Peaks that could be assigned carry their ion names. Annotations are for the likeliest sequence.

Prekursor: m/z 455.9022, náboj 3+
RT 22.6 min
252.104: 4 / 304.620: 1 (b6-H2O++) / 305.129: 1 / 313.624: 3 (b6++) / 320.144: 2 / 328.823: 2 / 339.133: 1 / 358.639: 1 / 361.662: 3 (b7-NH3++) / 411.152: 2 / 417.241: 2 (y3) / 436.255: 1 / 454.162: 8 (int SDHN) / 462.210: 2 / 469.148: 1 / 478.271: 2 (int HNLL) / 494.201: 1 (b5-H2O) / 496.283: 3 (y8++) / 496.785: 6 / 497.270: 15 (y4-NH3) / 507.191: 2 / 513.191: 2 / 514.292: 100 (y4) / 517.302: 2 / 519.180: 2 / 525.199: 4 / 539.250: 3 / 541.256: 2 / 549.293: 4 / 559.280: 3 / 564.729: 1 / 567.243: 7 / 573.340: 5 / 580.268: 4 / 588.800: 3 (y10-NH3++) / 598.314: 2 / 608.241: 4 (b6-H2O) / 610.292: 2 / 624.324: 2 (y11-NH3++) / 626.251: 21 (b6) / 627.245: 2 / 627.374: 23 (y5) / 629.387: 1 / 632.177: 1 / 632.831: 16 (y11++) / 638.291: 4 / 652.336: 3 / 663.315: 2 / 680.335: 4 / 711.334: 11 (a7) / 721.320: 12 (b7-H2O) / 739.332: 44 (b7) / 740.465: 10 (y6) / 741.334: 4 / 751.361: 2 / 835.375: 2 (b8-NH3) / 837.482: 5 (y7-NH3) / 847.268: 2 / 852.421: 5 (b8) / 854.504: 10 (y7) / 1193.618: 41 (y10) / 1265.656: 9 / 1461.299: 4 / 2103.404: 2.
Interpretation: TASDHNLLPEIR
Certainty: 99%
Error: -14.7 ppm
Explained intensity: 76%
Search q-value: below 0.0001
Taxon: Periconia digitata
Measured neutral mass: 1364.685 Da

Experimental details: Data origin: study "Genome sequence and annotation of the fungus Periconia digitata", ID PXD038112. Species sampled: Periconia digitata. Enzymatic digestion was performed using trypsin. Source instrument: timsTOF Pro.